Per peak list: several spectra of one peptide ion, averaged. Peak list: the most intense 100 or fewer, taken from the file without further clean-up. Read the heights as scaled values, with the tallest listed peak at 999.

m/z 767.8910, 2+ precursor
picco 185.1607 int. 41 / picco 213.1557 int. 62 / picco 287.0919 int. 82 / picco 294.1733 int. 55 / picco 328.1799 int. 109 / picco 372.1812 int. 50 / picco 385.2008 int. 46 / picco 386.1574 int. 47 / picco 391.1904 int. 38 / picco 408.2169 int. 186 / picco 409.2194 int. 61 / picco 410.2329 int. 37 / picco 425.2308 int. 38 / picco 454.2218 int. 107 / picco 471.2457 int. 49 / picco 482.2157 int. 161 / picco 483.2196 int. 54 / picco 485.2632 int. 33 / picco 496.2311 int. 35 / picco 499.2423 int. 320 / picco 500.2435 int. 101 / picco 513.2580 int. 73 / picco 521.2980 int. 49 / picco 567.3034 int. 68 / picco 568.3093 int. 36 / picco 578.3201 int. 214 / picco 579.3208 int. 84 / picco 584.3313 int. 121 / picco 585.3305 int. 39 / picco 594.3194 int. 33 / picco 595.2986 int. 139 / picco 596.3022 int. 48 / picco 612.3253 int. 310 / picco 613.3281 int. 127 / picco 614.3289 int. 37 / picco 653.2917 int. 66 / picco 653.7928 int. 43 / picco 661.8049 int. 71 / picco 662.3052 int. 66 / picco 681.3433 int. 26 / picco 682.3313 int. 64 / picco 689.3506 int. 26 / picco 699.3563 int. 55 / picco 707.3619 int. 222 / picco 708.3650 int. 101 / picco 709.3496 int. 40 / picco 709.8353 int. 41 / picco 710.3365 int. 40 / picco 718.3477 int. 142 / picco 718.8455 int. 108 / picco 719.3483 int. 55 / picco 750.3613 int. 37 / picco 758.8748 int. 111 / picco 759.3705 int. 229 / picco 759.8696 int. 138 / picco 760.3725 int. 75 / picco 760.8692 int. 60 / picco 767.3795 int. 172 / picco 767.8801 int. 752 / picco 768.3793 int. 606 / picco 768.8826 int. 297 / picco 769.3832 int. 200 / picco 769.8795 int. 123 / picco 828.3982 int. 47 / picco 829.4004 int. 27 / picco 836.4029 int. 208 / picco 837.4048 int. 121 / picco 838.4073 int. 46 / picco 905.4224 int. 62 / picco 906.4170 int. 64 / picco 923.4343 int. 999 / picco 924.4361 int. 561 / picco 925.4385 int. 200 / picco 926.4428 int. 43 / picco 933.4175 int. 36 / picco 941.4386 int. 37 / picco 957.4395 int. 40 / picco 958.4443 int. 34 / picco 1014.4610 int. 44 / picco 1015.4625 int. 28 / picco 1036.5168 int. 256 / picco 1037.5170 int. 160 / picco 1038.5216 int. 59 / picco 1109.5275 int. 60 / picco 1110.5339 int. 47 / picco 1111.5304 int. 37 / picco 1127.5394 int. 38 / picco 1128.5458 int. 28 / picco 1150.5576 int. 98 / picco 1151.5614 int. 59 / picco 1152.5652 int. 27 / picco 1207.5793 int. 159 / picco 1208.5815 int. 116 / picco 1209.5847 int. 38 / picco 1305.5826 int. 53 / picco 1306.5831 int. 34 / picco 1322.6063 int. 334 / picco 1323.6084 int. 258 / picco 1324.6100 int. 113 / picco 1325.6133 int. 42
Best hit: VIDGNISEEGINFK
Probability: 0.99
Mods: none
Explained intensity: 92%
Backbone bonds with an ion: 12 of 13
Order taken from the database: F13-K14
Fragment matches: 294.1733 = y2; 408.2169 = y3; 521.2980 = y4; 578.3201 = y5; 707.3619 = y6; 836.4029 = y7; 923.4343 = y8; 1036.5168 = y9; 1150.5576 = y10; 1207.5793 = y11; 1322.6063 = y12; 661.8049 = y12++; 718.3477 = y13++; 213.1557 = b2; 328.1799 = b3; 385.2008 = b4; 499.2423 = b5; 612.3253 = b6; 699.3563 = b7; 828.3982 = b8; 957.4395 = b9; 1014.4610 = b10; 1127.5394 = b11; 391.1904 = y3-NH3; 689.3506 = y6-H2O; 905.4224 = y8-H2O; 1305.5826 = y12-NH3; 653.2917 = y12-NH3++; 709.8353 = y13-NH3++; 482.2157 = b5-NH3; 594.3194 = b6-H2O; 595.2986 = b6-NH3; 681.3433 = b7-H2O; 682.3313 = b7-NH3; 1109.5275 = b11-H2O; 185.1607 = a2; 471.2457 = a5; 584.3313 = a6; 758.8748 = parent-H2O++; 759.3705 = parent-NH3++; 767.8801 = parent++; 287.0919 = int(DGN); 372.1812 = int(GNIS); 409.2194 = y3 iso1; 483.2196 = b5-NH3 iso1; 500.2435 = b5 iso1; 579.3208 = y5 iso1; 585.3305 = a6 iso1; 596.3022 = b6-NH3 iso1; 613.3281 = b6 iso1; 614.3289 = b6 iso2; 653.7928 = y12-NH3++ iso1; 662.3052 = y12++ iso1; 708.3650 = y6 iso1; 710.3365 = y13-NH3++ iso1; 718.8455 = y13++ iso1; 719.3483 = y13++ iso2; 759.8696 = parent-NH3++ iso1; 760.3725 = parent-NH3++ iso2; 760.8692 = parent-NH3++ iso3; 768.3793 = parent++ iso1; 768.8826 = parent++ iso2; 769.3832 = parent++ iso3; 829.4004 = b8 iso1; 837.4048 = y7 iso1; 838.4073 = y7 iso2; 906.4170 = y8-H2O iso1; 924.4361 = y8 iso1; 925.4385 = y8 iso2; 926.4428 = y8 iso3; 958.4443 = b9 iso1; 1015.4625 = b10 iso1; 1037.5170 = y9 iso1; 1038.5216 = y9 iso2; 1110.5339 = b11-H2O iso1; 1111.5304 = b11-H2O iso2; 1128.5458 = b11 iso1; 1151.5614 = y10 iso1; 1152.5652 = y10 iso2; 1208.5815 = y11 iso1; 1209.5847 = y11 iso2; 1306.5831 = y12-NH3 iso1; 1323.6084 = y12 iso1; 1324.6100 = y12 iso2; 1325.6133 = y12 iso3

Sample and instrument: Organism of origin: Zea mays. The fragmentation method was CID.